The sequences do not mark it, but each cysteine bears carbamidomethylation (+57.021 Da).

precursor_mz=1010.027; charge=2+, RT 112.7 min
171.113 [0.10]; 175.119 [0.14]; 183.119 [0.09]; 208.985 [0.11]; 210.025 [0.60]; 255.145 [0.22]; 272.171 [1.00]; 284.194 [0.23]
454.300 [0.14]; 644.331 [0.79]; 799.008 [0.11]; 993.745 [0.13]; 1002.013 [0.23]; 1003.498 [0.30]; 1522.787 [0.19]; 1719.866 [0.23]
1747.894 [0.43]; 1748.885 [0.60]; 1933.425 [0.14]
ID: AVIVAYDRQPFFNPEPR
Reliability: 90%
Modified residues: none
Chemical formula: C94H139N25O25
Intensity explained: 68%
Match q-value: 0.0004
Fragment assignments:
171.113 [0.10] <b2>; 175.119 [0.14] <y1>; 183.119 [0.09] <unknown>; 208.985 [0.11] <unknown>; 210.025 [0.60] <unknown>; 255.145 [0.22] <y2-NH3>; 272.171 [1.00] <y2>; 284.194 [0.23] <b3>
454.300 [0.14] <b5>; 644.331 [0.79] <y10 2+>; 799.008 [0.11] <unknown>; 993.745 [0.13] <unknown>; 1002.013 [0.23] <unknown>; 1003.498 [0.30] <y8>; 1522.787 [0.19] <unknown>; 1719.866 [0.23] <unknown>
1747.894 [0.43] <b15>; 1748.885 [0.60] <b15 M+1>; 1933.425 [0.14] <unknown>

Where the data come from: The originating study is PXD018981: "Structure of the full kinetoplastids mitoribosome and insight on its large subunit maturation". The study's record names Leishmania tarentolae and Trypanosoma cruzi cruzi. The sample was digested using trypsin. Which instrument? Q Exactive.